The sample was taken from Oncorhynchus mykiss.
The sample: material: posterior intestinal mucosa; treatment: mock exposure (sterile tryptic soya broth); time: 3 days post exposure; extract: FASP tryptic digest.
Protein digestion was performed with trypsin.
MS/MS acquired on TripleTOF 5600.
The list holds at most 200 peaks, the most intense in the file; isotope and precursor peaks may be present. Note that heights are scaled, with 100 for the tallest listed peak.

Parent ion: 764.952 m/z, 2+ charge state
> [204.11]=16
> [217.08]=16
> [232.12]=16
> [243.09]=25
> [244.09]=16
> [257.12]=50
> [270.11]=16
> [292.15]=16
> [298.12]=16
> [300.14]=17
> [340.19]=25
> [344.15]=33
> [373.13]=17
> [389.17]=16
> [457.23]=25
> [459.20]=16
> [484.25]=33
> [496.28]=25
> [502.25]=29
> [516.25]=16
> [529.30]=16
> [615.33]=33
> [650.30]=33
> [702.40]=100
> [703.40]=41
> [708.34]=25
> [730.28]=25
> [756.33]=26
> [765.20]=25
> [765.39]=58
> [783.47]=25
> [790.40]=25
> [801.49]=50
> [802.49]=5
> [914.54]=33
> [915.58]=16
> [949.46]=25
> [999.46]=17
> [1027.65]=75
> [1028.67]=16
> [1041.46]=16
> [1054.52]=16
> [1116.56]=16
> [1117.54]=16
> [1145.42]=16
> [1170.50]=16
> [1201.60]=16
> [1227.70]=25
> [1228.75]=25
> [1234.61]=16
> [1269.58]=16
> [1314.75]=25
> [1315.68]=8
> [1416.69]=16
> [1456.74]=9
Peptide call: ITSEALLVSQQLVK 90%
Calculated mass: 1527.8872 Da | Explained intensity: 31% | Bonds covered: 6 of 13 | Observed mass: 1527.889 Da | Stretches of unproven order: I1-T2, E4-A5, S9-K14
Annotated peaks: 457.23 int SQQL, 484.25 b5-H2O, 502.25 b5, 615.33 b6, 702.40 y6, 783.47 y7-H2O, 801.49 y7, 802.49 y7 M+1, 1027.65 y9, 1227.70 y11, 1314.75 y12